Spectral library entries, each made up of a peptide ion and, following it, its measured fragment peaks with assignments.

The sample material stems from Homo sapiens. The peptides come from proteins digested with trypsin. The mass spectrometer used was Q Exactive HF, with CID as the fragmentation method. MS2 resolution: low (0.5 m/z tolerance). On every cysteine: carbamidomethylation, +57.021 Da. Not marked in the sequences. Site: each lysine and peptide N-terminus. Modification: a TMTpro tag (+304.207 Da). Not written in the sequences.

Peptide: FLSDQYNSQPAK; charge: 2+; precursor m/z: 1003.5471
> (451.26, 270) y_1
> (452.27, 187) b_1
> (522.33, 66) y_2
> (565.38, 101) b_2
> (619.43, 999) y_3
> (620.45, 158)
> (683.46, 64)
> (729.50, 50) y_4-H2O
> (730.46, 94) y_4-NH3
> (747.50, 56) y_4
> (767.42, 504) b_4
> (768.39, 107) b_4 13C
> (798.40, 61)
> (834.42, 138) y_5
> (895.48, 121) b_5
> (896.39, 43) b_5 13C
> (917.49, 49)
> (939.46, 42)
> (948.52, 140) y_6
> (949.68, 53) y_6 13C
> (950.72, 64)
> (959.54, 63)
> (971.72, 58)
> (972.78, 51)
> (975.56, 43)
> (981.75, 65)
> (985.67, 414)
> (986.52, 65)
> (994.84, 254) precursor-H2O++
> (1057.52, 47)
> (1058.53, 163) b_6
> (1059.60, 43) b_6 13C
> (1111.55, 98) y_7
> (1172.59, 188) b_7
> (1209.58, 43)
> (1222.59, 102) y_8-NH3
> (1239.67, 234) y_8
> (1240.66, 86) y_8 13C
> (1259.65, 114) b_8
> (1260.66, 73) b_8 13C
> (1269.55, 43)
> (1276.69, 72)
> (1337.93, 52)
> (1338.69, 46)
> (1343.96, 44)
> (1354.63, 60) y_9
> (1359.67, 45) a_9
> (1369.65, 223) b_9-H2O
> (1370.67, 89)
> (1387.68, 533) b_9
> (1388.66, 218) b_9 13C
> (1441.69, 123) y_10
> (1554.77, 81) y_11
> (1555.77, 150) b_11
> (1556.75, 44) b_11 13C
> (1776.87, 44)
> (1777.88, 50)
> (1845.87, 81)
> (1846.88, 94)
> (1847.90, 55)
> (1848.90, 210)
> (1849.88, 158)
> (1850.87, 140)
> (1851.86, 83)
Reliability: 99%

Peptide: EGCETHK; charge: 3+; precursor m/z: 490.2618
> (239.18, 65)
> (285.79, 67)
> (294.67, 539) y_2++
> (295.27, 62)
> (305.24, 109)
> (321.25, 64)
> (323.22, 49)
> (336.32, 65)
> (345.26, 474) y_3++
> (388.28, 247)
> (394.57, 50)
> (432.24, 51) b_5-H2O++
> (434.27, 158) b_1
> (441.10, 80)
> (443.99, 52)
> (449.86, 966)
> (451.31, 953) y_1
> (452.35, 185) y_1 13C
> (453.29, 72)
> (455.04, 160)
> (455.68, 84)
> (458.08, 64)
> (460.00, 133)
> (462.60, 57)
> (464.05, 68)
> (468.65, 82)
> (469.71, 123)
> (470.68, 94)
> (472.24, 66)
> (473.59, 139)
> (474.82, 139)
> (475.63, 108)
> (478.12, 329)
> (481.38, 408)
> (484.29, 754) precursor-H2O+++
> (495.69, 62)
> (500.70, 75)
> (509.67, 155)
> (510.48, 61)
> (514.30, 49)
> (518.53, 393) y_6++
> (519.40, 65)
> (545.36, 54)
> (560.33, 59)
> (588.34, 374) y_2
> (589.33, 76) y_2 13C
> (620.16, 77)
> (646.28, 85)
> (647.51, 149)
> (648.61, 180)
> (651.31, 137) b_3
> (654.69, 446)
> (655.53, 441)
> (656.52, 990)
> (657.55, 999)
> (670.15, 58)
> (671.86, 51)
> (689.40, 87) y_3
> (780.38, 442) b_4
> (781.35, 77) b_4 13C
> (824.46, 56)
> (863.38, 116) b_5-H2O
> (881.37, 314) b_5
> (882.38, 102) b_5 13C
Reliability: 98%

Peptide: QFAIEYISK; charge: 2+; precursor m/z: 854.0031
> (321.22, 71)
> (433.30, 211) b_1
> (451.29, 148) y_1
> (452.36, 63) y_1 13C
> (538.41, 243) y_2
> (539.29, 130)
> (552.40, 67) a_2
> (580.39, 145) b_2
> (651.37, 329) b_3 or y_3
> (652.41, 233)
> (653.25, 66)
> (664.45, 68)
> (666.40, 350)
> (680.27, 68)
> (681.42, 275)
> (695.52, 106)
> (736.46, 92) a_4
> (753.42, 64)
> (754.36, 101)
> (763.62, 59)
> (764.41, 167) b_4
> (765.39, 178)
> (781.44, 61)
> (790.36, 69)
> (792.42, 67)
> (794.57, 67)
> (802.03, 118)
> (807.59, 66)
> (809.54, 58)
> (810.42, 206)
> (814.50, 169) y_4
> (815.47, 176)
> (818.45, 95)
> (819.56, 117)
> (821.73, 220)
> (822.43, 265)
> (823.50, 104)
> (826.44, 103)
> (827.76, 60)
> (828.60, 75)
> (836.43, 999)
> (837.50, 161)
> (840.35, 64)
> (842.66, 74)
> (845.61, 215)
> (893.48, 150) b_5
> (894.51, 160)
> (943.53, 126) y_5
> (944.52, 227)
> (965.00, 81)
> (1056.57, 202) b_6 or y_6
> (1057.58, 318)
> (1128.61, 132)
> (1169.62, 84) b_7
> (1170.58, 258)
> (1257.67, 90) y_8-NH3
> (1275.66, 226)
> (1547.80, 180)
> (1548.78, 96)
> (1549.88, 87)
> (1550.80, 147)
> (1551.85, 141)
> (1552.84, 290)
> (1553.92, 82)
Reliability: 99%

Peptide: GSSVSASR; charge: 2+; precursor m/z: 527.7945
> (175.11, 62) y_1
> (322.44, 43)
> (352.68, 107)
> (362.21, 79) b_1
> (388.33, 67)
> (430.29, 191)
> (432.22, 44)
> (438.89, 51)
> (445.99, 69)
> (449.09, 89) b_2
> (457.34, 57)
> (478.46, 44)
> (480.66, 51)
> (482.22, 67)
> (486.79, 89)
> (488.58, 50)
> (492.69, 999)
> (493.50, 89)
> (496.01, 547)
> (497.25, 83)
> (498.67, 85)
> (501.35, 184)
> (502.72, 161)
> (505.34, 104)
> (506.43, 135)
> (507.73, 195)
> (508.39, 58)
> (509.92, 429)
> (511.22, 95)
> (512.42, 44)
> (513.22, 174)
> (516.02, 154)
> (516.86, 75)
> (518.86, 916) precursor-H2O++
> (520.13, 49)
> (521.92, 313)
> (545.23, 58)
> (547.92, 45)
> (580.39, 64)
> (611.61, 56)
> (624.68, 47)
> (629.65, 47)
> (635.26, 141) b_4
> (668.35, 44)
> (676.45, 44)
> (680.39, 48)
> (693.23, 46) y_7
> (704.36, 73) b_5-H2O
> (711.44, 113)
> (712.59, 120)
> (722.43, 80) b_5
> (775.35, 56) b_6-H2O
> (793.34, 88) b_6
> (825.37, 59)
> (880.44, 97) b_7
> (881.36, 46) b_7 13C
> (893.37, 80)
> (894.46, 261)
> (895.42, 211)
> (896.35, 200)
> (897.44, 646)
> (898.40, 197)
> (899.44, 522)
> (900.43, 211)
Reliability: 99%

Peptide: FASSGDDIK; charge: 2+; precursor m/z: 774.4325
> (424.35, 14)
> (451.34, 57) y_1
> (452.33, 51) b_1
> (523.33, 26) b_2
> (564.41, 105) y_2
> (565.37, 10) y_2 13C
> (610.36, 19)
> (679.46, 64)
> (680.38, 14)
> (697.34, 13)
> (738.76, 11)
> (739.64, 15)
> (742.58, 15)
> (744.43, 15)
> (756.43, 38)
> (765.54, 52) precursor-H2O++
> (789.16, 13)
> (814.56, 999)
> (815.78, 19)
> (851.43, 15)
> (869.42, 67) b_6
> (870.40, 14) b_6 13C
> (935.84, 15)
> (938.51, 21) y_6
> (984.48, 121) b_7
> (985.46, 19) b_7 13C
> (1025.55, 34) y_7
> (1080.71, 11)
> (1081.78, 11)
> (1082.75, 16)
> (1083.74, 13)
> (1096.57, 45) y_8
> (1097.60, 44) b_8
> (1318.65, 20)
> (1386.76, 12)
> (1387.74, 36)
> (1388.69, 22)
> (1389.76, 34)
> (1390.71, 84)
> (1391.71, 37)
> (1392.73, 62)
> (1393.72, 21)
Reliability: 99%